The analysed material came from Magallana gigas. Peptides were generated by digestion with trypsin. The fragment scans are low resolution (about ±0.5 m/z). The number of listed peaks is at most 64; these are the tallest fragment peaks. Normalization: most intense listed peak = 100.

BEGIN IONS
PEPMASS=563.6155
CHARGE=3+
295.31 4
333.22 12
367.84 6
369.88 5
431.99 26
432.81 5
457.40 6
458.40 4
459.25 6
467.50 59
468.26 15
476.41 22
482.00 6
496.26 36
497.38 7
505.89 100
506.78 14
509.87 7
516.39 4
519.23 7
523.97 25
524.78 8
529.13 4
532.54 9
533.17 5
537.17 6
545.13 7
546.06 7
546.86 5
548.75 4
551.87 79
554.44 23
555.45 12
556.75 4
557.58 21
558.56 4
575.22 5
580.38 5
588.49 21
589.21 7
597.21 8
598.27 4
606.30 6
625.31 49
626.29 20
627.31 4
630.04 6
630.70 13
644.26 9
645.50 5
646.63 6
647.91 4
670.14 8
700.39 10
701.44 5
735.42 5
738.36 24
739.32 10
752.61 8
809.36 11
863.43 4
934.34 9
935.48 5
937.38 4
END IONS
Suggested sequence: QGTIHSQQAIEYGTR
Assignment confidence: 0.99
Modifications: none
Formula: C71H113N23O25
Theoretical neutral mass: 1687.8278 Da
Share of listed intensity explained: 32%
Bonds covered: 6 of 14
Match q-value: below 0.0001
Observed mass: 1687.825 Da
Peak identities: y3 333.22 | b9^2+ 476.41 | y4 496.26 | y4 iso1 497.38 | b5-H2O 519.23 | b10-H2O^2+ 523.97 | prec-H2O^3+ 557.58 | b11-H2O^2+ 588.49 | b6-H2O 606.30 | y5 625.31 | y5 iso1 626.29 | y6 738.36 | y6 iso1 739.32 | y7 809.36 | y8 937.38